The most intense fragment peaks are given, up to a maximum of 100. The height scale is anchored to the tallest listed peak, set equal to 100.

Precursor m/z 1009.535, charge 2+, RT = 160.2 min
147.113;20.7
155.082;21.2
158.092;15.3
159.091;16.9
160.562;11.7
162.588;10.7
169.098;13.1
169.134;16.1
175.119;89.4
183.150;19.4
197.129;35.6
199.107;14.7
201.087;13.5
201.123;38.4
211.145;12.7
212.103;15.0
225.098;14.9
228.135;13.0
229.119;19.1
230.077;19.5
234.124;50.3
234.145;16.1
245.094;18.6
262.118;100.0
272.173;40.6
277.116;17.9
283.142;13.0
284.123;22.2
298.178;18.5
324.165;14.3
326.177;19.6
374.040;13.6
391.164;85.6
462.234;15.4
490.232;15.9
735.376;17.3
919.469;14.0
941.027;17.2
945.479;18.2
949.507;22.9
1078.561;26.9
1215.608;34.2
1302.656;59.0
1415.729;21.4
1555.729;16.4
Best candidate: NFEVLLSHETLMQTLSR - secure, 99%
Calculated monoisotopic mass: 2017.0303 Da | Intensity explained: 57% | Protein: Kinesin associated protein (KAP, Q5G8B9) | Residues: 238-254 | Precursor neutral mass: 2017.055 Da | Peptide ends: one end was not made by the enzyme
Matched peaks: 175.119 = y1, 735.376 = y6, 949.507 = y8, 1078.561 = y9, 1215.608 = y10, 1302.656 = y11, 1415.729 = y12, 262.118 = b2, 391.164 = b3, 490.232 = b4, 158.092 = y1-NH3, 245.094 = b2-NH3, 462.234 = b8-NH3++, 234.124 = a2, 201.123 = int LS, 225.098 = int SH, 229.119 = int EV

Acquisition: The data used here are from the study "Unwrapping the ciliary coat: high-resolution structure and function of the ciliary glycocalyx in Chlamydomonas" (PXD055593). Sample species: Chlamydomonas reinhardtii. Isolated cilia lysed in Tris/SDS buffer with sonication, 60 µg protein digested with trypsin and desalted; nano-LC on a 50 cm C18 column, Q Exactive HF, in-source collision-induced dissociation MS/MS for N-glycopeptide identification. Experimental condition: strain: M32; genotype: wild type; material: isolated cilia. Digested with trypsin. Fragment spectra were generated by HCD and measured on Q Exactive HF.